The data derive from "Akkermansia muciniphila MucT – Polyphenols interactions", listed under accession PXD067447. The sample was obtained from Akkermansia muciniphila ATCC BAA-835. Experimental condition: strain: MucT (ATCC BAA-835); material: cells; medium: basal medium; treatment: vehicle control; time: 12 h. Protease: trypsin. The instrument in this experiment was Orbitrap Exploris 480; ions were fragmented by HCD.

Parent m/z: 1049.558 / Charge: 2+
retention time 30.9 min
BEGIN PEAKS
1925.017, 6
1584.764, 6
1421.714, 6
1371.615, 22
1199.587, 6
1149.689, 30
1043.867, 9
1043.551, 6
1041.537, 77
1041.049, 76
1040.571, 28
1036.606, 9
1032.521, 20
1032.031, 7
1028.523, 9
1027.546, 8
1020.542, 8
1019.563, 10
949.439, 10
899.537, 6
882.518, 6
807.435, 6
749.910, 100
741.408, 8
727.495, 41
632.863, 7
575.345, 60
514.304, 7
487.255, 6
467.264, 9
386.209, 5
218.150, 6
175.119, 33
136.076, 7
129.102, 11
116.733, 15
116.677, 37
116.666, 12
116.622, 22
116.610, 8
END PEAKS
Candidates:
#1 GINTVDSFDIHGDIVALRR [0.99]
Modifications: none
Calculated mass: 2097.0967 Da
From protein: Meso-diaminopimelate D-dehydrogenase (Amuc_0581, B2UPE1)
Residues: 78-96
Protein's organism: Akkermansia muciniphila
Measured neutral mass: 2097.101 Da
Order taken from the database: G1-T4, S7-F8, G12-D13, I14-R18
Explained peaks: 175.119: y1, 386.209: b4, 467.264: b5-H2O, 575.345: y10²⁺, 632.863: y11²⁺, 727.495: y6, 741.408: y13-NH3²⁺, 749.910: y13²⁺, 807.435: y14²⁺, 882.518: y8-NH3, 899.537: y8, 949.439: b9, 1019.563: y9-NH3, 1036.606: y9, 1040.571: prec-H2O²⁺, 1041.049: prec-NH3²⁺, 1149.689: y10, 1199.587: b11, 1371.615: b13